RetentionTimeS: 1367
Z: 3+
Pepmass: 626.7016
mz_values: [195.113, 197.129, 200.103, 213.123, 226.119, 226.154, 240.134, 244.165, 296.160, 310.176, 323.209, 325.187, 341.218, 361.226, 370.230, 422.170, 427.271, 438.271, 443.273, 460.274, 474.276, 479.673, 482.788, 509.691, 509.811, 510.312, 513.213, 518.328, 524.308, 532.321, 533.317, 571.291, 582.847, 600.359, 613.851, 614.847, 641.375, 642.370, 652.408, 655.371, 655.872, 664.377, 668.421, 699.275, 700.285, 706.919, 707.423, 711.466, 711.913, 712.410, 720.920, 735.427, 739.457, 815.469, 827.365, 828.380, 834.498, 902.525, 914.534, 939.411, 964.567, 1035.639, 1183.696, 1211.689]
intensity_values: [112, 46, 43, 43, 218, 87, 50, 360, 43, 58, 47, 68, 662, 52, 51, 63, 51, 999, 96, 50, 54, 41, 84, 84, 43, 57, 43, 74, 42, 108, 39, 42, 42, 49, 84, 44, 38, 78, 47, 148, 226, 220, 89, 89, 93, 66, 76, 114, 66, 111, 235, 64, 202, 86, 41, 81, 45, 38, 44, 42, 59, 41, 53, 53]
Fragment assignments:
* 244.165 = y(2) +PK
* 341.218 = y(3) +P
* 438.271 = y(4) +P
* 652.408 = y(6) +TI
* 815.469 = y(7) +Y
* 914.534 = y(8) +V
* 443.273 = b(4)
* 668.421 = b(6) +PK
* 739.457 = b(7) +A
* 370.230 = b(7) 2+
* 964.567 = b(9) +PQ
* 482.788 = b(9) 2+
* 532.321 = b(10) 2+ +V
* 613.851 = b(11) 2+ +Y
* 664.377 = b(12) 2+ +T
* 720.920 = b(13) 2+ +I
* 226.154 = y(2)-H2O
* 323.209 = y(3)-H2O
* 213.123 = b(2)-NH3
* 361.226 = b(7)-H2O 2+
* 474.276 = b(9)-NH3 2+
* 655.371 = b(12)-H2O 2+
* 711.913 = b(13)-H2O 2+
* 712.410 = b(13)-NH3 2+
* 711.466 = a(7)
* 195.113 = int(PP)
* 226.119 = int(PQ)
* 325.187 = int(PQV)
* 655.872 = b(12)-H2O 2+ 13C
Ranked matches:
#1 TKGRPKAPQVYTIPPPK (99%)
Modified residues: none
Monoisotopic mass: 1877.0887 Da
Explained intensity: 72%
Cleavages seen: 10 of 16
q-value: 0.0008
Measured neutral mass: 1877.083 Da
Stretches of unproven order: T1-R4, P5-K6, P8-Q9, P16-K17

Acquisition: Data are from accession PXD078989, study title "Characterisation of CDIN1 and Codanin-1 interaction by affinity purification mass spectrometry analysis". Organism: Homo sapiens. The sample: strain: HUDEP-2. The protease here was trypsin. Spectra were recorded on Q Exactive using HCD fragmentation.